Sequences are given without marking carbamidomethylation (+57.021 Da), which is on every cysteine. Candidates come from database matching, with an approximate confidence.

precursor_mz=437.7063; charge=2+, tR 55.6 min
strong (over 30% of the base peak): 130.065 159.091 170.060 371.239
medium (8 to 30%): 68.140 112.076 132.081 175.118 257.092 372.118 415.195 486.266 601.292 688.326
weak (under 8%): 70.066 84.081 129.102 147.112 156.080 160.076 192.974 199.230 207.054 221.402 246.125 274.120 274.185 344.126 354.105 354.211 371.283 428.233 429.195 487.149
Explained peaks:
371.239	y3
159.091	imm W
688.326	y6
486.266	y4
175.118	y1
601.292	y5
246.125	a2
70.066	imm P
354.211	y3-NH3
429.195	precursor-NH3^2
274.120	b2
274.185	y2
Peptide matches:
1. WSDDPVR [confident]
PTMs: none | Precursor mass error: -0.0 ppm | Bonds covered: 6 of 6 | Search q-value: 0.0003

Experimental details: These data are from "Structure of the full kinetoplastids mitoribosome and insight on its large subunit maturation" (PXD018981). The study's record names Leishmania tarentolae and Trypanosoma cruzi cruzi. The enzyme used for digestion was trypsin. Instrument | Q Exactive.